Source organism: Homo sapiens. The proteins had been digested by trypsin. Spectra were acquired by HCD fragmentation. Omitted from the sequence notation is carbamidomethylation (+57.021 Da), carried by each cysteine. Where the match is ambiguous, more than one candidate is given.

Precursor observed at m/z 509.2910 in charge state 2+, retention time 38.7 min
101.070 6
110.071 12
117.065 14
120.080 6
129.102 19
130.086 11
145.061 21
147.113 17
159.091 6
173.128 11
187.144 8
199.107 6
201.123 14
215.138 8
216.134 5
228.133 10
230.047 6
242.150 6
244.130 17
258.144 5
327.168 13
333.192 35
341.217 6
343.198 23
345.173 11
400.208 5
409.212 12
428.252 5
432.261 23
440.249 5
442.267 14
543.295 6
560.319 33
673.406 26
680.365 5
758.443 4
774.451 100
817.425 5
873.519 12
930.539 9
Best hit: SGVTIQVWK [high, 99%]
Mods: none
Formula: C47H76N12O13
Calculated mass: 1016.5655 Da
Intensity explained: 88%
Cleavages seen: 8 of 8
Protein's organism: Homo sapiens
Measured neutral mass: 1016.567 Da
Residues the ladder does not order: none
Fragment assignments:
101.070 6 immonium Q
110.071 12 unassigned
117.065 14 a2
120.080 6 unassigned
129.102 19 y1-H2O
130.086 11 y1-NH3
145.061 21 b2
147.113 17 y1
159.091 6 immonium W
173.128 11 internal-VT-CO
187.144 8 internal-TI-CO
199.107 6 unassigned
201.123 14 internal-VT
215.138 8 internal-TI
216.134 5 a3
228.133 10 internal-QV
230.047 6 unassigned
242.150 6 internal-IQ
244.130 17 b3
258.144 5 internal-GVT
327.168 13 b4-H2O
333.192 35 y2
341.217 6 internal-IQV
343.198 23 internal-TIQ
345.173 11 b4
400.208 5 unassigned
409.212 12 unassigned
428.252 5 unassigned
432.261 23 y3
440.249 5 b5-H2O
442.267 14 internal-VTIQ
543.295 6 y4-NH3
560.319 33 y4
673.406 26 y5
680.365 5 unassigned
758.443 4 unassigned
774.451 100 y6
817.425 5 unassigned
873.519 12 y7
930.539 9 y8